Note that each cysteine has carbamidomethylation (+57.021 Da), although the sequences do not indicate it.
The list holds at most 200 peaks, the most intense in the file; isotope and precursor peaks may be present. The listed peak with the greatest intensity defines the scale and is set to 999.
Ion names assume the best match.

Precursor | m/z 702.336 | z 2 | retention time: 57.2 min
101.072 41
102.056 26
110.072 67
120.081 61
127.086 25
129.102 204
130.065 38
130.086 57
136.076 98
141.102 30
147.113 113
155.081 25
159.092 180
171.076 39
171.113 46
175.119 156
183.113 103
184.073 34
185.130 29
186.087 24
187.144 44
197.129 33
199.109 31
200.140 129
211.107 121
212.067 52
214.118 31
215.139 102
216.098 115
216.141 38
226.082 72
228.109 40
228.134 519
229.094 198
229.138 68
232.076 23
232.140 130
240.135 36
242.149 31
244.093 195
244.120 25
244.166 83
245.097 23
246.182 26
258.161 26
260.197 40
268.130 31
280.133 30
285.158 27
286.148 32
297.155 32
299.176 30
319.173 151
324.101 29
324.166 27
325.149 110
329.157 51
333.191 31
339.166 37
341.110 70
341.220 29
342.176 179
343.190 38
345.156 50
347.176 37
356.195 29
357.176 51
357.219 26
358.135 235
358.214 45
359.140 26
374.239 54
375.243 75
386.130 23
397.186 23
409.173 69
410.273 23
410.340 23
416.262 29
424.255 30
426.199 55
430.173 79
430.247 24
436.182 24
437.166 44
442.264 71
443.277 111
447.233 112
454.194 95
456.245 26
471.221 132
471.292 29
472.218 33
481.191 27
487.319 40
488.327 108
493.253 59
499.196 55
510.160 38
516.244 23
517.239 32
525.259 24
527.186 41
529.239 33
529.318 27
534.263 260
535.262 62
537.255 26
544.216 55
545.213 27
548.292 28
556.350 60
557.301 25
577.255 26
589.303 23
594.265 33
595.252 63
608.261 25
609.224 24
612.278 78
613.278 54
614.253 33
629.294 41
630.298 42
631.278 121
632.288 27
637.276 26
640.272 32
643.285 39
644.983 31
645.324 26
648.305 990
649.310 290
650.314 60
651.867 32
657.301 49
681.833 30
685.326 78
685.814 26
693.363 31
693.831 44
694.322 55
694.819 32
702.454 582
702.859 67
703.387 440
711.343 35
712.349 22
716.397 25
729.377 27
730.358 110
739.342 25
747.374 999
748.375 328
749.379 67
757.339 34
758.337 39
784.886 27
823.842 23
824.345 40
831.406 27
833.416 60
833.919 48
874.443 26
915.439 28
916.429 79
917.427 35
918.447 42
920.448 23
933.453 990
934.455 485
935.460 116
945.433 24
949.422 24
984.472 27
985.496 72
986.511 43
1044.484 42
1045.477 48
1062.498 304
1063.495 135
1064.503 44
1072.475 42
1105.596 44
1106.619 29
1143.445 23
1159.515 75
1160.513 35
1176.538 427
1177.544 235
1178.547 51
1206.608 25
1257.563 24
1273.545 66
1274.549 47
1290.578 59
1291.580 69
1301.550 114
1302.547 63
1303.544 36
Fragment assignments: 175.119 is y1, 232.140 is y2, 319.173 is y3, 447.233 is y4, 534.263 is y5, 648.305 is y6, 747.374 is y7, 933.453 is y8, 1062.498 is y9, 1176.538 is y10, 1290.578 is y11, 228.134 is b2, 342.176 is b3, 471.221 is b4, 657.301 is b5, 517.239 is y5-NH3, 630.298 is y6-H2O, 631.278 is y6-NH3, 915.439 is y8-H2O, 916.429 is y8-NH3, 1044.484 is y9-H2O, 1045.477 is y9-NH3, 1159.515 is y10-NH3, 1273.545 is y11-NH3, 637.276 is y11-NH3(2+), 211.107 is b2-NH3, 324.166 is b3-H2O, 325.149 is b3-NH3, 454.194 is b4-NH3, 640.272 is b5-NH3, 739.342 is b6-NH3, 200.140 is a2, 693.831 is p-NH3(2+), 214.118 is int. VN, 216.098 is int. SQ, 226.082 is int. NE-H2O, 229.094 is int. NN, 244.093 is int. NE, 358.135 is int. NNE, 430.173 is int. NEW, 529.239 is int. NEWV, 544.216 is int. NNEW, 101.072 is immonium Q, 102.056 is immonium E, 159.092 is immonium W, 229.138 is b2 M+1, 245.097 is int. NE M+1, 359.140 is int. NNE M+1, 535.262 is y5 M+1, 649.310 is y6 M+1, 650.314 is y6 M+2, 748.375 is y7 M+1, 749.379 is y7 M+2, 917.427 is y8-NH3 M+1, 934.455 is y8 M+1, 935.460 is y8 M+2, 1063.495 is y9 M+1, 1064.503 is y9 M+2, 1160.513 is y10-NH3 M+1, 1177.544 is y10 M+1, 1178.547 is y10 M+2, 1274.549 is y11-NH3 M+1, 1291.580 is y11 M+1
Assignment: INNEWVNSQSGR [0.99]
PTMs: none
Bond coverage: 11 of 11
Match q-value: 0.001
Protein: Omega-crystallin (DPMN_137936, A0A9D4G6D6)
Position in protein: 17-28
Neutral mass: 1402.657 Da
Peptide ends: one end was not made by the enzyme
Stretches of unproven order: none

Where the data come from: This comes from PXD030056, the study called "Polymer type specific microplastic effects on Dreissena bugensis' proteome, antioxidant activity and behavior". The sample originates from Dreissena rostriformis bugensis. Sample conditions: material: digestive gland. Proteins were digested with trypsin. Mass spectrometer: Q Exactive HF-X.